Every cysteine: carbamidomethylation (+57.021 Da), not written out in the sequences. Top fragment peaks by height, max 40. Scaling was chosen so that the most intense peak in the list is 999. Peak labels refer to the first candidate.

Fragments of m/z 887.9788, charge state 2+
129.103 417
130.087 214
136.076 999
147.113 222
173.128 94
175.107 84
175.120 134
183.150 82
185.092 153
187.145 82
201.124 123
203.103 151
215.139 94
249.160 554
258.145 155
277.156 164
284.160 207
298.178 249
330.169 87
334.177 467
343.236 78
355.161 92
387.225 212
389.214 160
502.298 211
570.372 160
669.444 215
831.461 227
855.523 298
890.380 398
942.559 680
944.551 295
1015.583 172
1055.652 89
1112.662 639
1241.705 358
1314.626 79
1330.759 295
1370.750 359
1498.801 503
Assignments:
* 147.113 = y1 +K
* 343.236 = y3 +PV
* 570.372 = y5 +AR
* 669.444 = y6 +V
* 855.523 = y7 +W
* 942.559 = y8 +S
* 1112.662 = y10 +GL
* 1241.705 = y11 +E
* 1370.750 = y12 +E
* 1498.801 = y14 +GA
* 277.156 = b2 +LY
* 334.177 = b3 +G
* 129.103 = y1-18
* 130.087 = y1-17
* 249.160 = a2
* 173.128 = LS-28 internal
* 201.124 = LS internal
* 258.145 = GLS internal
* 136.076 = imm(Y)
Candidate sequences:
1. LYGAEEGLSWVARPVK [secure, 99%]
Elemental formula: C82H127N21O23 | Calculated mass: 1773.9414 Da | Error: +0.9 ppm | Share of listed intensity explained: 65% | Cleavages seen: 11 of 15 | Residues the ladder does not order: L1-Y2, G7-L8, A12-R13, P14-V15

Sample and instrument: The sample comes from Arabidopsis thaliana. Conditions of this sample: strain: Col-0; material: roots; treatment: naphthyl acetic acid; dose: 5 µM; time: 3 days after treatment (17 days growth); medium: 0.3x Murashige and Skoog, 1% sucrose, liquid; extract: anti-GFP co-immunoprecipitation of crosslinked microsomes. The protease used was trypsin. The data come from Q Exactive.